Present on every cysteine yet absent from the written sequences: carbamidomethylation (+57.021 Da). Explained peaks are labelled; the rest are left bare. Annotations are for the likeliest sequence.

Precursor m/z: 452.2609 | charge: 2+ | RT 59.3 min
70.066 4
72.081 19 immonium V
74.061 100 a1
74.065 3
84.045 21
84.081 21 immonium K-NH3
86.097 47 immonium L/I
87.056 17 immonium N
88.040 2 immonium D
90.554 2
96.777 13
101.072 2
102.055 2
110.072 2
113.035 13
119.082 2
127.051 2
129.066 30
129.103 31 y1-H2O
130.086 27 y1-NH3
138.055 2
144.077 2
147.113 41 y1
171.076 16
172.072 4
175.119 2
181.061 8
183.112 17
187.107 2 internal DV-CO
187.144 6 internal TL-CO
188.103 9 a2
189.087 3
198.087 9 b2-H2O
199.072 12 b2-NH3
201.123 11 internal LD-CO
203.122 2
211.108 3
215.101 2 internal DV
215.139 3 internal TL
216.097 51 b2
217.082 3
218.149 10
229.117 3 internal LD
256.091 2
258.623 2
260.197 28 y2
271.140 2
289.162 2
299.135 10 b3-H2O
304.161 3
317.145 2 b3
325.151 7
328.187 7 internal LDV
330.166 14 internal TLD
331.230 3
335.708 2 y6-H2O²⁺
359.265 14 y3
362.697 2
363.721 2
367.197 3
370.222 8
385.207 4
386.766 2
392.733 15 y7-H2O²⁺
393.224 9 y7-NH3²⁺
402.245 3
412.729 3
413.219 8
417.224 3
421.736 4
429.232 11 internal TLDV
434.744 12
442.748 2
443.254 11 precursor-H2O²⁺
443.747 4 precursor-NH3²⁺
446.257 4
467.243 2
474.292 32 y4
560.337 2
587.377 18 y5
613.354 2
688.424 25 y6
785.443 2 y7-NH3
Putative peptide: TNTLDVLK
Estimated confidence: secure
Not ruled out: none in contention
PTMs: none
Elemental formula: C39H70N10O14
Share of listed intensity explained: 71%
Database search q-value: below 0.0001
Protein match: Putative NAD(P)H nitroreductase YodC (yodC, P81102)
Precursor neutral mass: 902.507 Da

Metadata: Species in the dataset: Escherichia coli and Bacillus subtilis subsp. subtilis 6051-HGW. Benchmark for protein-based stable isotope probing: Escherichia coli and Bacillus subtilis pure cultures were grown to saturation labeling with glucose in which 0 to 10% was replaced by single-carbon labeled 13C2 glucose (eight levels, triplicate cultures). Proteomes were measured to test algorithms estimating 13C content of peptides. Conditions of this sample: strain: ATCC 6051; material: cells; medium: Bacillus minimal medium with glucose; treatment: glucose-2-13C labeling; dose: 0% 13C2 glucose (natural abundance). For digestion, trypsin was used. Precursors were fragmented using HCD; instrument: Q Exactive Plus.